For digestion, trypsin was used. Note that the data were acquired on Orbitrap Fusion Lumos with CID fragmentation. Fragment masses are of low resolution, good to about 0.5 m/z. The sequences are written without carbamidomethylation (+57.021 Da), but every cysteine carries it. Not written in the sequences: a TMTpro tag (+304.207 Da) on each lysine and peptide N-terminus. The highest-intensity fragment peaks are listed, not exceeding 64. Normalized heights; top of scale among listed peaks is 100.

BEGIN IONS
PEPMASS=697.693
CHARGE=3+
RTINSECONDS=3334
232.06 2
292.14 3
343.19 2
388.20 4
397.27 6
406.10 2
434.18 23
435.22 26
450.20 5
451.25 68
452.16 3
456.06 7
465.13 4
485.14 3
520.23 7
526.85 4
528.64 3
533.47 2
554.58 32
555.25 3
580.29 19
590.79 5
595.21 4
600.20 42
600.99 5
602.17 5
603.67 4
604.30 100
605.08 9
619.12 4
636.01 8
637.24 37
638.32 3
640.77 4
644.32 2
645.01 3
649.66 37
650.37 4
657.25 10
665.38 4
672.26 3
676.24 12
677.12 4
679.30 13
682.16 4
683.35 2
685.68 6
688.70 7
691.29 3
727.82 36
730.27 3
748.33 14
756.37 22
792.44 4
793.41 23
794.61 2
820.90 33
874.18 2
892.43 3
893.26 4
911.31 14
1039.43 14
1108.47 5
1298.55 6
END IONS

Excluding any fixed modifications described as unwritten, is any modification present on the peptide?
The answer is no.

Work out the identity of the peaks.
y5++ 397.27, y1-NH3 434.18, y1 451.25, y1 iso1 452.16, b7++ 520.23, y7++ 526.85, y2 580.29, y8++ 590.79, b8++ 600.20, y3 637.24, y3 iso1 638.32, b9-H2O++ 640.77, b9++ 649.66, y9++ 672.26, y4-H2O 676.24, y4-H2O iso1 677.12, b11++ 727.82, b5-H2O 730.27, b5 748.33, b12++ 756.37, y5 793.41, y5 iso1 794.61, b13++ 820.90, y6 892.43, b6 911.31, b7 1039.43, b9 1298.55

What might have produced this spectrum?
ADDAAYQCVVGGEK - very strong